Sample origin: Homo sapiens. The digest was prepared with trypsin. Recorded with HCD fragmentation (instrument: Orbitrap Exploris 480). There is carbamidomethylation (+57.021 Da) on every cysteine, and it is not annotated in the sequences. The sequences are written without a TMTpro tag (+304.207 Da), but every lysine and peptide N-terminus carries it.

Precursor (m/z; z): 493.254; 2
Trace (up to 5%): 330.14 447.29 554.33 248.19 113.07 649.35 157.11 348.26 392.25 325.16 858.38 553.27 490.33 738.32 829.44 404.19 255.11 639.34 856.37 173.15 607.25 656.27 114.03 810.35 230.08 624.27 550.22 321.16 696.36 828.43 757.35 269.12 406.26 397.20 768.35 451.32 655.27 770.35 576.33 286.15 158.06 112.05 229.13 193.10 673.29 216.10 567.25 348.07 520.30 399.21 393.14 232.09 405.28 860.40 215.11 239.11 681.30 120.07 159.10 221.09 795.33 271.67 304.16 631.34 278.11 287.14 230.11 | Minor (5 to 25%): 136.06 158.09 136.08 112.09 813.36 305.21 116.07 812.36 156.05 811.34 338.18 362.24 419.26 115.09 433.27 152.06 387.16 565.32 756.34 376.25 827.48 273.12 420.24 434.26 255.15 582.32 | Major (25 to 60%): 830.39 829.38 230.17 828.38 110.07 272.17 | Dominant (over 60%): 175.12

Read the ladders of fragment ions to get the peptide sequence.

Neutral precursor mass: 984.493 Da, from m/z 493.254 at charge 2+.

Series: y; read from: C-terminus; start: water plus a proton (19.018):
y1 175.12: +156.10 = R
y ion 404.19: +229.07 = maybe D + N; order not shown
y ion 567.25: +163.06 = Y
y ion 624.27: +57.02 = G
Going from the last y ion to the whole peptide (MH+): 361.23 = G with the terminal +304.21

From the N-terminus, the b series, with one proton (1.007) as its origin:
b1 362.24: +361.23 = G with the terminal +304.21
b2 419.26: +57.02 = G
b3 582.32: +163.06 = Y
b4 639.34: +57.02 = G
b5 696.36: +57.02 = G
(MH+ - H2O) less the final b ion: 271.13 = maybe D + R; order not shown

From b 696.36, y 175.12 and the neutral mass: 115.03 = D

The peptide in the match is GGYGGDR, at 984.495 Da by calculation.

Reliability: 99%
Fragment ions:
ion	m/z
y(1)	175.12
y(1)-NH3	158.09
Y immonium	136.08
R-NH3 immonium	112.09
cleaved tag	305.21
b(1)	362.24
b(2)	419.26
y(4)-NH3	387.16
y(2)-NH3	273.12
b(3)	582.32
y(3)-NH3	330.14
a(3)	554.33
y(1)-H2O	157.11
y(4)	404.19
b(4)	639.34
y(6)-NH3	607.25
int(GGD)	230.08
y(6)	624.27
y(5)-NH3	550.22
b(5)	696.36
y(5)	567.25
int(YGGD)	393.14
int(GYG)	278.11